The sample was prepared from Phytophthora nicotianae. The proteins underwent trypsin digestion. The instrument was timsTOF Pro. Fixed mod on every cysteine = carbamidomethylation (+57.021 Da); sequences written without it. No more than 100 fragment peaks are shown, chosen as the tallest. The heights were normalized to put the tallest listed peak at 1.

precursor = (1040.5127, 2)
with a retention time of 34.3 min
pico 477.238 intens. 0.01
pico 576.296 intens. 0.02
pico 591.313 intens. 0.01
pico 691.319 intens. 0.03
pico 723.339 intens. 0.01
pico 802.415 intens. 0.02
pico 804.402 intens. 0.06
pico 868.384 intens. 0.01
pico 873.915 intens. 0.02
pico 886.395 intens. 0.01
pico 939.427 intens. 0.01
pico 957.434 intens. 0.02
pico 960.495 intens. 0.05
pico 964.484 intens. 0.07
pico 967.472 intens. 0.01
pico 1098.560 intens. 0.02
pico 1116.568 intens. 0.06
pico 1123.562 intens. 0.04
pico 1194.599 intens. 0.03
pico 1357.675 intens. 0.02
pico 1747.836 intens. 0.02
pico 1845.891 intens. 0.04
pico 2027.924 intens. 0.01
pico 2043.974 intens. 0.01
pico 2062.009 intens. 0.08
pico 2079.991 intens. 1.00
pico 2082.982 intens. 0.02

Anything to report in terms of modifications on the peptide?
Negative.

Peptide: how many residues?
Peptide length = 19 residues.

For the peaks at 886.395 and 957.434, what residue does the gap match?
The interval measures 71.039 and matches alanine (A), residue mass 71.037.

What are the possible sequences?
FSVGSGSTYAYGVLDTNWR (prob. 90%)

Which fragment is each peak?
y4 576.296, y5 691.319, y6 804.402, y8 960.495, y9 1123.562, y10 1194.599, y11 1357.675, y16(2+) 873.915, y17 1845.891, b8 723.339, b9 886.395, b10 957.434, b9-H2O 868.384, b10-H2O 939.427, prec 2079.991

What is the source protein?
Proteasome subunit beta (AM587_10002159, W2HU14), residues 212 to 230.

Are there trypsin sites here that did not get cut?
No.

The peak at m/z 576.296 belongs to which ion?
The ion y4 gives the peak at m/z 576.296; it corresponds to the last 4 residues (TNWR), charge 1+.

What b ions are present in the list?
b8, b9 and b10.